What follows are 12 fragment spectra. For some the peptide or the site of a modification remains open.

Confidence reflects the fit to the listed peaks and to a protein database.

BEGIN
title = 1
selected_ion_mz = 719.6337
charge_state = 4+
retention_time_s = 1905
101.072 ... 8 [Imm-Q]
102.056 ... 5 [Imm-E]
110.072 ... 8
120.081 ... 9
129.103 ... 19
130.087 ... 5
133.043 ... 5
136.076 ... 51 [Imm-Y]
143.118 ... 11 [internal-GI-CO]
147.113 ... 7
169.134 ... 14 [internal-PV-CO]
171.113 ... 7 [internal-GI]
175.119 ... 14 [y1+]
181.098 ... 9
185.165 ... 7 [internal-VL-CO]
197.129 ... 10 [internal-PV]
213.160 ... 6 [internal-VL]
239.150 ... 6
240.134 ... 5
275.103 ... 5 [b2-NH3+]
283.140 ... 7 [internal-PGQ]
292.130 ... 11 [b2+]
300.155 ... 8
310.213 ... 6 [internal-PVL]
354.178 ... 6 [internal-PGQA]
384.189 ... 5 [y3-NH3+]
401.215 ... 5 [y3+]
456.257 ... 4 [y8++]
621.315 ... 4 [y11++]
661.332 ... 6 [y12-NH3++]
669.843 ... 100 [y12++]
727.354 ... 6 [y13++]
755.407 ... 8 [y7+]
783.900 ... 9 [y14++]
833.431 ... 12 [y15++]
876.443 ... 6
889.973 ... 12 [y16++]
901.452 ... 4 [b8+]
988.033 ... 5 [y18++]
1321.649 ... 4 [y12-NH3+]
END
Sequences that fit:
#1 YQQKPGQAPVLVIDPSNERPSGIPER - 0.90
PTMs: none
Chemical formula: C126H203N37O40
Backbone bonds with an ion: 12 of 25
Neutral mass: 2874.506 Da
Specificity: one end was not made by the enzyme

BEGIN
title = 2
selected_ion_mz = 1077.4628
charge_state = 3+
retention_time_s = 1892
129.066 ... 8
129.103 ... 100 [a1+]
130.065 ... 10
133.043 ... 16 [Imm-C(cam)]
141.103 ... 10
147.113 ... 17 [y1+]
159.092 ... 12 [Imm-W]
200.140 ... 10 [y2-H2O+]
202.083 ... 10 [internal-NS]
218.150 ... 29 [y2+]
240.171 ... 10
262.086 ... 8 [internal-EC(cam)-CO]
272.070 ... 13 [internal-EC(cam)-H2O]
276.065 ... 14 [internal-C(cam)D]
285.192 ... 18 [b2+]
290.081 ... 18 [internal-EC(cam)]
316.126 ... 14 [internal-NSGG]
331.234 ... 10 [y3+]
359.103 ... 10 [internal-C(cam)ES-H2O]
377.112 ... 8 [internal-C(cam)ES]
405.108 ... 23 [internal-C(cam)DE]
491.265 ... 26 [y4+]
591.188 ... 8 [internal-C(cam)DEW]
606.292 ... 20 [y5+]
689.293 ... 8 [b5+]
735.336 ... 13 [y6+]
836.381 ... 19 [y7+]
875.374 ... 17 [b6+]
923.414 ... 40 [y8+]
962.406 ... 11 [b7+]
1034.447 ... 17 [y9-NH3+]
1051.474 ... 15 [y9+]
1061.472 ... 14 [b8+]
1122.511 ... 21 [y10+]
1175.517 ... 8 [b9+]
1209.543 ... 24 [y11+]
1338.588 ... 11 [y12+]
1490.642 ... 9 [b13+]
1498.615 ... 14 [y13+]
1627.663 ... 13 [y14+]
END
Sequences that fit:
#1 (cam)-VKC(cam)DEWSVNSGGNIEC(cam)ESAQSTEDC(cam)IAK - 0.55
#2 VK(cam)C(cam)DEWSVNSGGNIEC(cam)ESAQSTEDC(cam)IAK - 0.15
Neutral mass: 3229.367 Da

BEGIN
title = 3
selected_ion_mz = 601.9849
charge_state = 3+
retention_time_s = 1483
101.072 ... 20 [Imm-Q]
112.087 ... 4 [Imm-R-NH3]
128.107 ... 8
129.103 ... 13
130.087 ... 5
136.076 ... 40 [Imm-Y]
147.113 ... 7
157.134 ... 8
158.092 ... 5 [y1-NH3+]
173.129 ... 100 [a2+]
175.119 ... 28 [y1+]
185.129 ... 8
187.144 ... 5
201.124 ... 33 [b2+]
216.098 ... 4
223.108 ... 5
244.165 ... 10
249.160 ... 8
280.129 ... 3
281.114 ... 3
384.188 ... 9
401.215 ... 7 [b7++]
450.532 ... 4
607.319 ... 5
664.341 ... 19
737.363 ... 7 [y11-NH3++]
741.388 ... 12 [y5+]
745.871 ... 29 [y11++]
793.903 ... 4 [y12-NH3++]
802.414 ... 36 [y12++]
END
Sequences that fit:
#1 LSLKAC(cam)QVYIQH(cam)MR - 0.30
#2 LSLKAC(cam)QVYIQHM(cam)R - 0.05
Neutral mass: 1802.933 Da

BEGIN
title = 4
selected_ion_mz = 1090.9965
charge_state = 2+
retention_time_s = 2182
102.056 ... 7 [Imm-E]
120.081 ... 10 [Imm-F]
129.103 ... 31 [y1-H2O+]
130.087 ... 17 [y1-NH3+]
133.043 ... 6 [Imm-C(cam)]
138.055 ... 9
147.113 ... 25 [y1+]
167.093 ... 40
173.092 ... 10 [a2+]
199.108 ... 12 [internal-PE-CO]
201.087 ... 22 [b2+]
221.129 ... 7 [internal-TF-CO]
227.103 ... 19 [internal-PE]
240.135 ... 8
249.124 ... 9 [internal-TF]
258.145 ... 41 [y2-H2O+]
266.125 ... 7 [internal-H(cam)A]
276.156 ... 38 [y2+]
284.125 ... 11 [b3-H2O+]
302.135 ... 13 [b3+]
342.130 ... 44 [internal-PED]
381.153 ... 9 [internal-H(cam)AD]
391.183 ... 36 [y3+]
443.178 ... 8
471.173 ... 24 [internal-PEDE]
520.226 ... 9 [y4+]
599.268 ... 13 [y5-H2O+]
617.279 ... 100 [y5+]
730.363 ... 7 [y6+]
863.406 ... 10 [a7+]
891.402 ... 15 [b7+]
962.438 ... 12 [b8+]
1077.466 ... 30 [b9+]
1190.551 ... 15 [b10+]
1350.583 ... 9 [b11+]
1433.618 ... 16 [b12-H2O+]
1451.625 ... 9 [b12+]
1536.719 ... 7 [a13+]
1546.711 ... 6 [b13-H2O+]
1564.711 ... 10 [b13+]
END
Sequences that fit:
#1 AETFTFH(cam)ADIC(cam)TLPEDEK - 0.70
Neutral mass: 2179.978 Da

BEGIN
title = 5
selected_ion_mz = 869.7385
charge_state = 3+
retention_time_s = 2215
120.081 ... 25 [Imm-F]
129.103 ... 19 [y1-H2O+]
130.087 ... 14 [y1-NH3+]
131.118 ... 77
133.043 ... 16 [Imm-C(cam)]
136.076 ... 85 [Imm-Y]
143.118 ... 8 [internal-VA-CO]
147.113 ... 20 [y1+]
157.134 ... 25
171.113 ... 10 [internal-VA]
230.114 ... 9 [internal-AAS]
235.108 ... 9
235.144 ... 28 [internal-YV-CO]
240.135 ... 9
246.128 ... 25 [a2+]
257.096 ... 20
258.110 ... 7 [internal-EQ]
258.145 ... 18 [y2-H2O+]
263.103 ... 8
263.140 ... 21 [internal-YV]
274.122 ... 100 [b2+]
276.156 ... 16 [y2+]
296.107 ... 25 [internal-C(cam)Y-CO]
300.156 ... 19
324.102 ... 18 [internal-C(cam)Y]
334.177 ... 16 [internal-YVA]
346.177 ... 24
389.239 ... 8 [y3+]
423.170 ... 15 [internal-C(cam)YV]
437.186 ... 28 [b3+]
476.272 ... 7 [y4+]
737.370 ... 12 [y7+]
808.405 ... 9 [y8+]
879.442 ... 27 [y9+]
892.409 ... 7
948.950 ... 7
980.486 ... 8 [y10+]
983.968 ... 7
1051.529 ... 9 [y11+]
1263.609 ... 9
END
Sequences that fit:
#1 LC(cam)YVALD(cam)FEQEMATAASSSSLEK - 0.30
#2 LC(cam)YVALDFEQEM(cam)ATAASSSSLEK - 0.10
#3 LC(cam)YVALDFE(cam)QEMATAASSSSLEK - 0.10
#4 LC(cam)YVALDFEQE(cam)MATAASSSSLEK - 0.10
Neutral mass: 2606.194 Da

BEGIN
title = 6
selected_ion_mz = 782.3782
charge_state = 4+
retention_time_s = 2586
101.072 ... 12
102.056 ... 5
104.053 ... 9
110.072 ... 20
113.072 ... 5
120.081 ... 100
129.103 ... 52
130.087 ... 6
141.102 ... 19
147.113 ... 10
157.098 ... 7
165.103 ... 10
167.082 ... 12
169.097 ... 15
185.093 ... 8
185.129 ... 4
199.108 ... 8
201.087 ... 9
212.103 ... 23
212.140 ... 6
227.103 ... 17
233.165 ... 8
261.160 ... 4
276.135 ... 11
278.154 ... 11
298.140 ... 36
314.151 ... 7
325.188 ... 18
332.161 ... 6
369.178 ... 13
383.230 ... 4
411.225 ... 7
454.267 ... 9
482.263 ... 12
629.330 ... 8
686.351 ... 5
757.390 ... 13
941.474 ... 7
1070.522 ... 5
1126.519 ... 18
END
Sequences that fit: no confident match
Neutral mass: 3125.484 Da

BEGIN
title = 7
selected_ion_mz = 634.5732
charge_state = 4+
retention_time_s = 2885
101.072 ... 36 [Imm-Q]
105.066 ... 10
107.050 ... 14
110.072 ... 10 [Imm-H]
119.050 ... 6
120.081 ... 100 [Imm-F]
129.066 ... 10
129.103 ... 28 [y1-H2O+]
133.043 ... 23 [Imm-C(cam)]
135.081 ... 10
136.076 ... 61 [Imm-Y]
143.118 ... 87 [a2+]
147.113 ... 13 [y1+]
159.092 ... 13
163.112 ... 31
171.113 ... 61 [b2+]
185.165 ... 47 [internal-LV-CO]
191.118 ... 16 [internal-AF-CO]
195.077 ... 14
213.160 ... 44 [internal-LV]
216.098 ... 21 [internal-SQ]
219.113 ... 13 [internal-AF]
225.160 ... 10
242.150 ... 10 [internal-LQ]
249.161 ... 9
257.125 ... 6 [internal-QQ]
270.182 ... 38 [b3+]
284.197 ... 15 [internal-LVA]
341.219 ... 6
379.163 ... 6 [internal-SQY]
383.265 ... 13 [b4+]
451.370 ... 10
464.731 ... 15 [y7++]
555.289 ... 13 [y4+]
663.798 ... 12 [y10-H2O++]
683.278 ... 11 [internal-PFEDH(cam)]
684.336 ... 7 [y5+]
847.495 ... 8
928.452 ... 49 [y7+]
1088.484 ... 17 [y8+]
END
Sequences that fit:
#1 GLVLVAFSQYLQQC(cam)PFEDH(cam)VK - 0.30
#2 GLVLVAFSQYLQQC(cam)PFED(cam)HVK - 0.05
Neutral mass: 2534.264 Da

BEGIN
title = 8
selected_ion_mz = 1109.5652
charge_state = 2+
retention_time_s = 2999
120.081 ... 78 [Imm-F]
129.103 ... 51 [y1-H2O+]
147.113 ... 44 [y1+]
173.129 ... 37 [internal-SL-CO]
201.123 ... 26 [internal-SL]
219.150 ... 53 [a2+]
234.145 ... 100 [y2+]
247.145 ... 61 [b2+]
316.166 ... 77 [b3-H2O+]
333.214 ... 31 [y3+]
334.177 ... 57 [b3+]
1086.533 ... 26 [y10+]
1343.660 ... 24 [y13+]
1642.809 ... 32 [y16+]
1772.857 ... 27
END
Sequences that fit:
#1 VFSLEADLSGIAEETSLTVSK with a sodium ion in place of a proton (+21.982 Da) (unlocalised) - 0.40
Neutral mass: 2217.116 Da

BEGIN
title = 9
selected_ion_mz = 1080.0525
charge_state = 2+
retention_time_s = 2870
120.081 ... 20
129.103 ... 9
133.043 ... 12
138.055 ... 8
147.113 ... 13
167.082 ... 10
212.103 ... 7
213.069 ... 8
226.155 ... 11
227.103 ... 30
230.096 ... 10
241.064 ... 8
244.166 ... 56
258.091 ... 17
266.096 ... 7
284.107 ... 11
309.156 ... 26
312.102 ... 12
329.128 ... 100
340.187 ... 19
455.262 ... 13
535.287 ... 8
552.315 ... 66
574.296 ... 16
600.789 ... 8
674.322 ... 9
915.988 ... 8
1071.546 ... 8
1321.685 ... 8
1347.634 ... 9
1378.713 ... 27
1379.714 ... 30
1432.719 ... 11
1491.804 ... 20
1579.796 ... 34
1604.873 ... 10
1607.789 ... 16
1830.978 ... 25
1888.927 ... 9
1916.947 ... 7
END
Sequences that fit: unknown
Neutral mass: 2158.090 Da

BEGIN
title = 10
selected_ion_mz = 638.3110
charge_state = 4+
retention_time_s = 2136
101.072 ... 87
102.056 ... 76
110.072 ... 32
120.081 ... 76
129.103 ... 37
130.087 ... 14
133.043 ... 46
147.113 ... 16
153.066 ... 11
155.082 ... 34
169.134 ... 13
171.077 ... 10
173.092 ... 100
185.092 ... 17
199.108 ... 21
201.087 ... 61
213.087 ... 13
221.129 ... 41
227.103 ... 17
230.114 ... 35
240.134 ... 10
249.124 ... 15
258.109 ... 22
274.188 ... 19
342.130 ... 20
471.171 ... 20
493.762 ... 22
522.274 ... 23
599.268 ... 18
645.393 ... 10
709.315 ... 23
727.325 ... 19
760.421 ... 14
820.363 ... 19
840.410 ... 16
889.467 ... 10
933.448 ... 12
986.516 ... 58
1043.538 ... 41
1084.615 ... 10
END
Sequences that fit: no confident match
Neutral mass: 2549.215 Da

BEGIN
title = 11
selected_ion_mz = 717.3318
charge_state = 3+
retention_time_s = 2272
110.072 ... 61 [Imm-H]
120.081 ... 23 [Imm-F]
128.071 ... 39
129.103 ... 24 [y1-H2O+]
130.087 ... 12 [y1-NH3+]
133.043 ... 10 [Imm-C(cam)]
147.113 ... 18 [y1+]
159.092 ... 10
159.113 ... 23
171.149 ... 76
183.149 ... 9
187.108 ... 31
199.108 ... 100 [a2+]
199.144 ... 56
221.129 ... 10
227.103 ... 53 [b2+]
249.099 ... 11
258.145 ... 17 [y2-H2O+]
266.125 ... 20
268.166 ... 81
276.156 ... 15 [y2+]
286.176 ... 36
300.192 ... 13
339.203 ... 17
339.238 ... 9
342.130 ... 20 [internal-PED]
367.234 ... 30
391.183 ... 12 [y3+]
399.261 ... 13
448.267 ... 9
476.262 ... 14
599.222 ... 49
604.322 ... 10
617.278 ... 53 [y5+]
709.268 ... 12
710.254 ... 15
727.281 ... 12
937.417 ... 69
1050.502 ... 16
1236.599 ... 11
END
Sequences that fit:
#1 (+26)-AETFTFHADIC(cam)TLPEDEK - 0.40
Neutral mass: 2148.974 Da

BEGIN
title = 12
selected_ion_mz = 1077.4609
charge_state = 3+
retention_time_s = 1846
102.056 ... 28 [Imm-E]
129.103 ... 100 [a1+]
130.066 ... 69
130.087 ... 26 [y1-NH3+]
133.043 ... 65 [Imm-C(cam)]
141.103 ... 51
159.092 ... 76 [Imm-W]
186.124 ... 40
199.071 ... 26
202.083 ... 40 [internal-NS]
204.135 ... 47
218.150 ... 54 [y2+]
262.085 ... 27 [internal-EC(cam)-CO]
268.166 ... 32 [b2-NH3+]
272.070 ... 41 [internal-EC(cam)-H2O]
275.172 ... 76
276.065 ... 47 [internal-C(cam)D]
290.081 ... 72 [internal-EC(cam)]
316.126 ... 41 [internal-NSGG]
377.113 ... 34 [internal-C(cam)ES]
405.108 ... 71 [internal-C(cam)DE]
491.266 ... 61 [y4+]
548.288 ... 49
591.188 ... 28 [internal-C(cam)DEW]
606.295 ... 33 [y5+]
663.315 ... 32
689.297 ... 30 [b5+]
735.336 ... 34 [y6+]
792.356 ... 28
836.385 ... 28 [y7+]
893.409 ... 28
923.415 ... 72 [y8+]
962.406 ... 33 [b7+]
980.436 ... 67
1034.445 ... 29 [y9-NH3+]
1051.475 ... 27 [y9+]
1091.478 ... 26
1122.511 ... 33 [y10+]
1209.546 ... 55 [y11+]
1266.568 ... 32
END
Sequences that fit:
#1 (cam)-VKC(cam)DEWSVNSGGNIEC(cam)ESAQSTEDC(cam)IAK - 0.25
#2 VK(cam)C(cam)DEWSVNSGGNIEC(cam)ESAQSTEDC(cam)IAK - 0.10
Neutral mass: 3229.361 Da

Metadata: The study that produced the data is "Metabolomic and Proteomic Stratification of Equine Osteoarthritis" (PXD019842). The sample was sourced from Equus caballus. The proteins were cleaved with trypsin. MS instrument: Q Exactive.